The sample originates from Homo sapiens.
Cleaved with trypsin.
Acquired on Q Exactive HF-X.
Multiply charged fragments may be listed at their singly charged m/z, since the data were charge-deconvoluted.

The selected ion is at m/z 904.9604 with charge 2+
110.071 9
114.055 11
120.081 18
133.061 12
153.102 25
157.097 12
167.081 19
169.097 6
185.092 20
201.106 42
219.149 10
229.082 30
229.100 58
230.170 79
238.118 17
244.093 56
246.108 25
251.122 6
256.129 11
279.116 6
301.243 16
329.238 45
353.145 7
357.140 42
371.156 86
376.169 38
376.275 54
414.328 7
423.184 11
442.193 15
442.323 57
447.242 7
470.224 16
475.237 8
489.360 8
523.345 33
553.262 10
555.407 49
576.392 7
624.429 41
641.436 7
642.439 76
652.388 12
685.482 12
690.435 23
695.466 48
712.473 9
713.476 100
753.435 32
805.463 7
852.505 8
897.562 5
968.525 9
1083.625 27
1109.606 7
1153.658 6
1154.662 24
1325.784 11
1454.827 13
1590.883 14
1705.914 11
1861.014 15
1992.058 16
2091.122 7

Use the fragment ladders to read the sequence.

The neutral mass of the precursor (m/z 904.9604, 2+) is 1807.906 Da.

y series read C-terminus first; origin at water plus a proton (19.018):
y1 376.275: +357.257 = K(+229.16)
y2 523.345: +147.070 = F
y3 652.388: +129.043 = E
y4 753.435: +101.047 = T
y5 852.505: +99.070 = V
y7 1109.606: +257.101 = a mass that would fit A + W, or C(+57.02) + P, or E + Q
MH+ exceeds the last y ion by 699.31, corresponding to a gap, left open

Series: b; read from: N-terminus; start: a proton (1.007):
b1 114.055: +113.048 = A with the terminal +42.01
b2 229.082: +115.027 = D
b3 357.140: +128.058 = Q
b4 470.224: +113.084 = L/I

Joining the ladders at b 470.224 and y 1109.606: 230.09 = a mass that would fit E + T, or M + V

Together the steps give (+42.01)-ADQL{230.09}{257.101}VTEFK(+229.16), with each open stretch written as its mass. L is written for L/I.

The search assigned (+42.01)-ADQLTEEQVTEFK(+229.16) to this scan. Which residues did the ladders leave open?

230.09 Da is TE, whose residues add up to 230.090.
257.101 Da is EQ, whose residues add up to 257.101.
The whole peptide comes to 1807.904 Da, against 1807.906 measured.

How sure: secure, 99%
Peak identities: 230.17 intact tag | 376.28 y1 | 357.14 b3 | 523.35 y2 | 753.44 y4 | 229.08 b2 | 120.08 imm. F | 470.22 b4 | 652.39 y3 | 114.06 b1 | 553.26 b5-H2O | 852.51 y5 | 1109.61 y7